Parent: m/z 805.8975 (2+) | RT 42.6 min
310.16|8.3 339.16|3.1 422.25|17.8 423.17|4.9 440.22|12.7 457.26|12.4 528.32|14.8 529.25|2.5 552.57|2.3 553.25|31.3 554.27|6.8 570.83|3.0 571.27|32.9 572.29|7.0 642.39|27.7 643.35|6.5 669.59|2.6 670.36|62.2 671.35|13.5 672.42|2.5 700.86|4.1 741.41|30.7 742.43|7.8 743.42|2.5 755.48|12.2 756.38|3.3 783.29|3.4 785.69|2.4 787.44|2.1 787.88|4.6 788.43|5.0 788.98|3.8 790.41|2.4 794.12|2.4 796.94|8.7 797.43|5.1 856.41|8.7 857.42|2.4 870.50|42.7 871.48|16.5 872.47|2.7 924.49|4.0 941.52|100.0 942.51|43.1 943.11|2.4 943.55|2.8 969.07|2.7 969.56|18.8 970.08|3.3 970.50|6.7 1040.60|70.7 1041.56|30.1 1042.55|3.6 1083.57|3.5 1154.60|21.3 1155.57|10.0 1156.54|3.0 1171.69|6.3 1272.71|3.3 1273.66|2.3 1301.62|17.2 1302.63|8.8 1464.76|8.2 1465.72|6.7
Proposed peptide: [Gln->pyro-Glu]-QVQTMVADLNAFYK (firm, 99%)
Elemental formula: C73H111N17O22S
Calculated monoisotopic mass: 1609.7810 Da
Error: -0.4 ppm
Cleavages seen: 12 of 13
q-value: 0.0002
Source protein: 1,4-alpha-glucan branching enzyme GlgB (glgB, Q8G5L0)
Location: 609-622
Protein's organism: Bifidobacterium longum
Observed mass: 1609.780 Da
Explained peaks:
- y2, 310.16
- b3, 339.16
- b4-H2O, 422.25
- b4, 440.22
- y3, 457.26
- y4, 528.32
- y4 iso1, 529.25
- b5-H2O, 553.25
- b5, 571.27
- b5 iso1, 572.29
- y5, 642.39
- y5 iso1, 643.35
- b6, 670.36
- b6 iso1, 671.35
- y12^2, 700.86
- b7, 741.41
- b7 iso1, 742.43
- y6, 755.48
- y6 iso1, 756.38
- prec-H2O^2, 796.94
- b8, 856.41
- b8 iso1, 857.42
- y7, 870.50
- y7 iso1, 871.48
- y8-NH3, 924.49
- y8, 941.52
- y8 iso1, 942.51
- b9, 969.56
- y9, 1040.60
- y9 iso1, 1041.56
- b10, 1083.57
- b11, 1154.60
- b11 iso1, 1155.57
- y10, 1171.69
- y11, 1272.71
- b12, 1301.62
- b12 iso1, 1302.63
- b13, 1464.76
- b13 iso1, 1465.72

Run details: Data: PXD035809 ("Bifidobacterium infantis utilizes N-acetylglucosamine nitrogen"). Organisms in this study: Bifidobacterium longum subsp. infantis and Bifidobacterium longum subsp. infantis ATCC 15697 = JCM 1222 = DSM 20088. Recorded for this sample: strain: ATCC 15697 (UMA 272); material: cells; medium: modified MRS with L-cysteine 0.03% only; time: mid-exponential phase. Proteolytic enzyme: trypsin. The data come from Orbitrap Fusion. MS2 resolution: low (0.5 m/z tolerance).